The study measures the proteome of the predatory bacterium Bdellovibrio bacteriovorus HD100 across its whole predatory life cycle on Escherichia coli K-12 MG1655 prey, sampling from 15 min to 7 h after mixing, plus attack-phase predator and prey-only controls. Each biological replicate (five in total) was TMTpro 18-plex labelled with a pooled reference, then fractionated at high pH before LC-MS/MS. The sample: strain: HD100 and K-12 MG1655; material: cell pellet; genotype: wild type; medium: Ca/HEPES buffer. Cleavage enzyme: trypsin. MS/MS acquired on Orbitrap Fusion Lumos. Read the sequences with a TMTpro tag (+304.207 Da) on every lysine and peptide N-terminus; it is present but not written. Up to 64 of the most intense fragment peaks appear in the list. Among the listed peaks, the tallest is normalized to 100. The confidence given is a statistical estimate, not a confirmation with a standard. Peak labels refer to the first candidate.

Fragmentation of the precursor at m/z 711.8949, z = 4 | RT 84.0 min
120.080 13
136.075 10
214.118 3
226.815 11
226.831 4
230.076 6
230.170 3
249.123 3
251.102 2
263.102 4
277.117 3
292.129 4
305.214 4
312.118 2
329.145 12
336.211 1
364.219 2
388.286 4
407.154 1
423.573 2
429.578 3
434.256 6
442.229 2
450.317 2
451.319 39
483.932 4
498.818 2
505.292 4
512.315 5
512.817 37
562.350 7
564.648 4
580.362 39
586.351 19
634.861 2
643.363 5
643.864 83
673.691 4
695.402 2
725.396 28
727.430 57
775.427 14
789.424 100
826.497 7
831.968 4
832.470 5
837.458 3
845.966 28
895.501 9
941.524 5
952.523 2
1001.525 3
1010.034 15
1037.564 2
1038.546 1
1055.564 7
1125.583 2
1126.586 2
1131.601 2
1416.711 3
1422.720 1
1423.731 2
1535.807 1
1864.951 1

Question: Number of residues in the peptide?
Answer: A total of 16 residues.

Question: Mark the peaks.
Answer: 789.424: b8^2+; 643.864: b6^2+; 727.430: y3; 451.319: y1; 580.362: y2; 512.817: b4^2+; 725.396: b7^2+; 845.966: b9^2+; 586.351: b5^2+; 1010.034: b12^2+; 120.080: imm. F; 329.145: internal VND; 136.075: imm. Y; 895.501: b10^2+; 1055.564: y6; 826.497: y4; 562.350: y2-H2O; 230.076: internal ND; 434.256: b1; 941.524: y5; 263.102: internal FD; 505.292: b2; 305.214: cleaved tag; 292.129: internal YQ; 837.458: b9-NH3^2+; 249.123: internal FE-CO; 214.118: internal VN; 1001.525: b12-NH3^2+; 277.117: internal FE; 442.229: internal IVND; 364.219: y3^2+; 952.523: b11^2+; 634.861: b6-H2O^2+; 695.402: internal KFD; 1037.564: y6-H2O; 407.154: internal DYQ; 1038.546: y6-NH3

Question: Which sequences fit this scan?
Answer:
1. EASKFDYQIVNDVFEK [very high, 99%]